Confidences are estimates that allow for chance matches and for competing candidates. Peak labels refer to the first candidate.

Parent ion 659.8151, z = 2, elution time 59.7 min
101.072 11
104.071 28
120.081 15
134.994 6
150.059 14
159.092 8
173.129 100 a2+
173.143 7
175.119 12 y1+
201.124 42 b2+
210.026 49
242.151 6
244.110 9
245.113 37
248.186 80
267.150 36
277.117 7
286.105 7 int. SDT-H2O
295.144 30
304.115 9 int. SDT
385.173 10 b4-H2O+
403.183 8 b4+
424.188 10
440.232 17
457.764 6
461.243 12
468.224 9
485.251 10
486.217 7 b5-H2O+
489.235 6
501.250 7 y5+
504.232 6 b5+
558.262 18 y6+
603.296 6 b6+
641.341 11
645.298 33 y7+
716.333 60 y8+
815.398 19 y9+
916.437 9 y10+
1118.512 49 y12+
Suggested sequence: TVSDTVASGGGPDR (confidence 99%)
Chemical formula: C52H87N17O23
Monoisotopic mass: 1317.6161 Da
Error: -0.3 ppm
Backbone bonds with an ion: 8 of 13
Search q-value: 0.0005
Termini: one end was not made by the enzyme
Order not shown by the fragments: T1-V2, S3-D4, G10-D13

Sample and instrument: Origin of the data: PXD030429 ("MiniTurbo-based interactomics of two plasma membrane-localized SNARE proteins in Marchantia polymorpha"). Sampled organism(s): Marchantia polymorpha. The proteins were cleaved with trypsin. Spectra from Q Exactive, fragmentation method HCD.